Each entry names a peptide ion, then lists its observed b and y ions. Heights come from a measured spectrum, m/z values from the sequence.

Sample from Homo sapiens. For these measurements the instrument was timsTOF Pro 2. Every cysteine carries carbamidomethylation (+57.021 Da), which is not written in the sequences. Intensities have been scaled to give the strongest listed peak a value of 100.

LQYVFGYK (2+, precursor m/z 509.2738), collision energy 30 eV
242.150	56 (b(2))
310.176	79 (y(2))
367.198	53 (y(3))
405.213	26 (b(3))
504.282	21 (b(4))
514.266	96 (y(4))
613.334	79 (y(5))
776.398	100 (y(6))
871.435	17 (b(7))
904.456	48 (y(7))

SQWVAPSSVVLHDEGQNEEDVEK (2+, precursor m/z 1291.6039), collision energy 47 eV
375.224	77 (y(3))
402.177	75 (b(3))
501.246	84 (b(4))
572.283	100 (b(5))
619.293	80 (y(5))
669.336	38 (b(6))
843.400	18 (b(8))
1291.679	18 (b(12))

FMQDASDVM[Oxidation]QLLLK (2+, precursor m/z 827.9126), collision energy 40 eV
279.116	79 (b(2))
373.281	44 (y(3))
407.175	77 (b(3))
486.365	100 (y(4))
522.202	81 (b(4))
593.239	21 (b(5))
614.424	96 (y(5))
680.271	29 (b(6))
761.459	96 (y(6))
860.527	50 (y(7))
975.554	60 (y(8))
1062.586	85 (y(9))

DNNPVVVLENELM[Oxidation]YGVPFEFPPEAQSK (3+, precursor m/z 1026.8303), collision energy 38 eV
441.173	81 (b(4))
540.241	21 (b(5))
638.814	100 (y(11)++)
639.310	42 (b(6))
738.378	62 (b(7))
756.389	75 (y(7))
851.462	81 (b(8))
903.457	74 (y(8))
1094.548	81 (b(10))
1223.590	19 (b(11))

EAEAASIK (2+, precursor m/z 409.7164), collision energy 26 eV
347.229	65 (y(3))
418.266	79 (y(4))
472.204	61 (b(5))
489.303	100 (y(5))
618.346	62 (y(6))
689.383	41 (y(7))

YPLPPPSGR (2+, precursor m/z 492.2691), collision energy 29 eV
261.123	35 (b(2))
374.207	28 (b(3))
416.225	27 (y(4))
471.260	50 (b(4))
513.278	81 (y(5))
610.331	100 (y(6))
723.415	37 (y(7))
752.398	15 (b(7))
820.468	27 (y(8))